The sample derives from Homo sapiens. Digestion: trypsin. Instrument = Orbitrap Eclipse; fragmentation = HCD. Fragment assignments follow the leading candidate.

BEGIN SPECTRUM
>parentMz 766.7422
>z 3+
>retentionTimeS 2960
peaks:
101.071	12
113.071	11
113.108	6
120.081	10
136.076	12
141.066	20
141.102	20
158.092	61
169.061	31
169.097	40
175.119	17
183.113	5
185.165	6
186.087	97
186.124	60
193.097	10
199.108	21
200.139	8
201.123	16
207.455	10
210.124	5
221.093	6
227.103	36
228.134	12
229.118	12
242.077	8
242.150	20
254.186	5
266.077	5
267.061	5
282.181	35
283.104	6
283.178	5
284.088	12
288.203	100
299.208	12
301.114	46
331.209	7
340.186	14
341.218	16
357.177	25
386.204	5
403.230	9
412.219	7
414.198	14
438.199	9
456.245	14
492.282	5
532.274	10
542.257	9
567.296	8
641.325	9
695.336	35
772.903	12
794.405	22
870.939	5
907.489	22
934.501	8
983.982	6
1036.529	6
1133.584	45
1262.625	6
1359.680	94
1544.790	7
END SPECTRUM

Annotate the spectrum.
{"Imm-Q": 101.071, "Imm-Y": 136.076, "a2+": 158.092, "b2-NH3+": 169.061, "y1+": 175.119, "b2+": 186.087, "internal PE-CO": 199.108, "internal QV-CO": 200.139, "internal DL-CO": 201.123, "internal PE": 227.103, "internal QV": 228.134, "internal DL": 229.118, "internal LQ": 242.150, "b3-H2O+": 283.104, "internal K[Carbamidomethyl]P": 283.178, "b3-NH3+": 284.088, "y2+": 288.203, "internal LK[Carbamidomethyl]": 299.208, "b3+": 301.114, "internal PEL": 340.186, "internal LQV": 341.218, "internal DLQ": 357.177, "y3-NH3+": 386.204, "y3+": 403.230, "internal K[Carbamidomethyl]PE": 412.219, "b4+": 414.198, "internal DLQV": 456.245, "y4+": 532.274, "b5+": 542.257, "y9++": 567.296, "b6+": 641.325, "y5+": 695.336, "y12++": 772.903, "y6+": 794.405, "y7+": 907.489, "y15-NH3++": 934.501, "y8+": 1036.529, "y9+": 1133.584, "y10+": 1262.625, "y11+": 1359.680, "y12+": 1544.790}

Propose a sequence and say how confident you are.
NADLQVLK[Carbamidomethyl]PEPELVYEDLR, 90%